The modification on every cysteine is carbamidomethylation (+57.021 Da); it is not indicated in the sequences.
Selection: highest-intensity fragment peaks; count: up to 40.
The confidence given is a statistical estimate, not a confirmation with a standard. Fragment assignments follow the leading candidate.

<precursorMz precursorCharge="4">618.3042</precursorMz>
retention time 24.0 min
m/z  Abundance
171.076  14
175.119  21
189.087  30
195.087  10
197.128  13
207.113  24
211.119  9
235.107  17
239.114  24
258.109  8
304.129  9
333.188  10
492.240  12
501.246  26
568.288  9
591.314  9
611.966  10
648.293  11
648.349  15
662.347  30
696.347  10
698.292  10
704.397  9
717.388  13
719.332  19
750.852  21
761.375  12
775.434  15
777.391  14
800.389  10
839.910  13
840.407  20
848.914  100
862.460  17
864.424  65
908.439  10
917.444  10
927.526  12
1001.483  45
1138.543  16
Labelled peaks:
* 175.119 = y(1)
* 648.349 = y(5)
* 777.391 = y(6)
* 864.424 = y(7)
* 1001.483 = y(8)
* 501.246 = y(8)²⁺
* 1138.543 = y(9)
* 750.852 = y(12)²⁺
* 800.389 = y(13)²⁺
* 848.914 = y(14)²⁺
* 917.444 = y(15)²⁺
* 611.966 = y(15)³⁺
* 761.375 = y(19)³⁺
* 189.087 = b(2)
* 492.240 = y(8)-H2O²⁺
* 839.910 = y(14)-H2O²⁺
* 840.407 = y(14)-NH3²⁺
* 908.439 = y(15)-H2O²⁺
* 171.076 = b(2)-H2O
* 258.109 = b(3)-H2O
* 197.128 = internal PV
* 207.113 = internal SF-CO
* 211.119 = internal TH-CO
* 235.107 = internal SF
* 239.114 = internal TH
* 696.347 = internal PVFNTH
Candidate peptides:
1. TSSFLTHPVFNTHHSETQMLR	confident, 99%
Chemical formula: C108H164N32O33S
Monoisotopic mass: 2469.1859 Da
Mass error: +0.7 ppm
Matched intensity: 76%
Protein match: Glycine dehydrogenase (decarboxylating) (gcvP, B6ES35)
Residues: 467-487
Organism: Aliivibrio salmonicida
Precursor neutral mass: 2469.188 Da

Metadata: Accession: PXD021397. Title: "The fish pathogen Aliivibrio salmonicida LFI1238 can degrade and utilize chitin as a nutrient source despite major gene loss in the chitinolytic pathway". The sample was prepared from Aliivibrio salmonicida LFI1238. The sample: strain: LFI1238; medium: minimal medium with 1% beta-chitin as sole carbon source; time: mid-exponential phase. Peptides were generated by digestion with trypsin. Measured on Q Exactive (HCD).